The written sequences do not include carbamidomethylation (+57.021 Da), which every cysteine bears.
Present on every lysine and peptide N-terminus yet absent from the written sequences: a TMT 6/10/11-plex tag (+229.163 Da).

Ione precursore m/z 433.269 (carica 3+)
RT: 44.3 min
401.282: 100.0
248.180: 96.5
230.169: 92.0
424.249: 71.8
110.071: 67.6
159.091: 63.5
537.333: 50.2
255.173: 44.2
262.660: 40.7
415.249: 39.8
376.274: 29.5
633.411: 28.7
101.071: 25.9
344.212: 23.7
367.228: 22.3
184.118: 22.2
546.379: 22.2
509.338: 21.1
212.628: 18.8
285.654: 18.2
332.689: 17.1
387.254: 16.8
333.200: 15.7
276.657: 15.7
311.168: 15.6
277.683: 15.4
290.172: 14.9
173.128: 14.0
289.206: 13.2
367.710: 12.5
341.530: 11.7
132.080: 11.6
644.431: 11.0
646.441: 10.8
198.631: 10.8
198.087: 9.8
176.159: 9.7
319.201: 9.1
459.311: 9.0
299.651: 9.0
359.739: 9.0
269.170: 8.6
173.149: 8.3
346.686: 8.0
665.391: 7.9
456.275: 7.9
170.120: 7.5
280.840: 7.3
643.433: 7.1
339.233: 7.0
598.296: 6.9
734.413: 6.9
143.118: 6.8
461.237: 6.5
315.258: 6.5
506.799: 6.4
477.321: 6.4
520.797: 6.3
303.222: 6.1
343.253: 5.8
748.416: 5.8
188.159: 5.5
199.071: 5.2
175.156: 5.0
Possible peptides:
* HGLQSLGK - near certain
Mods: only the fixed ones; Molecular formula: C52[13C]8H102N14[15N]2O15; Monoisotopic mass: 1296.7920 Da; Bonds covered: 6 of 7; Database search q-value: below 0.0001; Measured neutral mass: 1296.785 Da
Matched peaks:
y1 376.274
y3 546.379
y4 633.411
b1 367.228
b1(2+) 184.118
b2 424.249
b2(2+) 212.628
b3 537.333
b3(2+) 269.170
b4 665.391
b4(2+) 333.200
b5-18 734.413
b5-18(2+) 367.710
a1 339.233
a3 509.338
Q immonium 101.071
H immonium 110.071
cleaved tag 230.169

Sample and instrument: The sample was sourced from Mus musculus. Sample details: material: CD4+ T cell blasts; extract: streptavidin affinity purification; mixed: p110δ-AviTag vs control pull-down, unstimulated vs TCR-stimulated. Protein cleavage by trypsin. Spectra were recorded on Q Exactive Plus using HCD fragmentation.